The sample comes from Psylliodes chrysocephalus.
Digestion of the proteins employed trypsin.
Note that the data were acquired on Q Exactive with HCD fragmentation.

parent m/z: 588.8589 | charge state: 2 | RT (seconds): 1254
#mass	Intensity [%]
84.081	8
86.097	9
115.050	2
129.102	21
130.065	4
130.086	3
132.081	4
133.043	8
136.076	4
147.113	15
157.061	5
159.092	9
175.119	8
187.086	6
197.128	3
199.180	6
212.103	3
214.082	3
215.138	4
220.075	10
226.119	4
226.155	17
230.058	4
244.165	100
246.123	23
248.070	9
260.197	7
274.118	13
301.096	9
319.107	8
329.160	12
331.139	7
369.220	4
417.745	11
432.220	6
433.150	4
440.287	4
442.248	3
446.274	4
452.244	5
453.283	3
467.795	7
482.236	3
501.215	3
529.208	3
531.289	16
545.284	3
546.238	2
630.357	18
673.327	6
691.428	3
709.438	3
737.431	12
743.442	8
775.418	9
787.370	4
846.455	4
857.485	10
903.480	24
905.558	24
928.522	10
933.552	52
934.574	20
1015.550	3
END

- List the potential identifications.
  LEQRPIPVPK (95%)

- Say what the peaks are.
  147.113: y1, 244.165: y2, 440.287: y4, 934.574: y8, 467.795: y8^2, 737.431: b6, 369.220: b6^2, 417.745: b7^2, 933.552: b8, 129.102: y1-H2O, 130.086: y1-NH3, 226.155: y2-H2O, 215.138: a2, 709.438: a6, 905.558: a8, 84.081: imm. K-NH3, 86.097: imm. L/I
Likely co-fragmented peptide: C(cam)SANLVVQER, 2+, precursor 588.30. Ions: 175.119: y1, 248.070: b2, 319.107: b3, 432.220: y3, 433.150: b4, 531.289: y4, 630.357: y5, 743.442: y6, 857.485: y7, 928.522: y8, 1015.550: y9